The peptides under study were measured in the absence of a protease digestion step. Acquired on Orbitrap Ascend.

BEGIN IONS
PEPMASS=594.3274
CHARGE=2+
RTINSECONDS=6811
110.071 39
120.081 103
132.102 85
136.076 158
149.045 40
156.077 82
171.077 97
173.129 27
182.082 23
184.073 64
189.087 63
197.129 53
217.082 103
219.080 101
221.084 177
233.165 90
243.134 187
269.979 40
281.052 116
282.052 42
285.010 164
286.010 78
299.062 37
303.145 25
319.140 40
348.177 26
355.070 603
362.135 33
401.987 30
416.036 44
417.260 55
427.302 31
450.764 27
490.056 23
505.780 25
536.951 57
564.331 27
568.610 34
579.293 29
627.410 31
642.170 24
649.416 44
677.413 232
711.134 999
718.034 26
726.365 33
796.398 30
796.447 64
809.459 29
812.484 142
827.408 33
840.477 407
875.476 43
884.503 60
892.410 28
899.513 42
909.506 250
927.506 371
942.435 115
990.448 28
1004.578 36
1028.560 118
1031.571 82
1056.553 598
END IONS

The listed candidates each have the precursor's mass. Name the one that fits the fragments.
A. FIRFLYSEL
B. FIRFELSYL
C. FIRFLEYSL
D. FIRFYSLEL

Answer: A (FIRFLYSEL). Matches (b and y ions) = 8 for A, 5 for B, 6 for C and 5 for D.

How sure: 99%
Marked peaks: 120.081 = F immonium, 132.102 = y1, 136.076 = Y immonium, 233.165 = a2, 243.134 = y2-H2O, 348.177 = y3, 417.260 = b3, 564.331 = b4, 649.416 = a5, 677.413 = b5, 812.484 = a6, 840.477 = b6, 899.513 = a7, 909.506 = b7-H2O, 927.506 = b7, 1028.560 = a8, 1056.553 = b8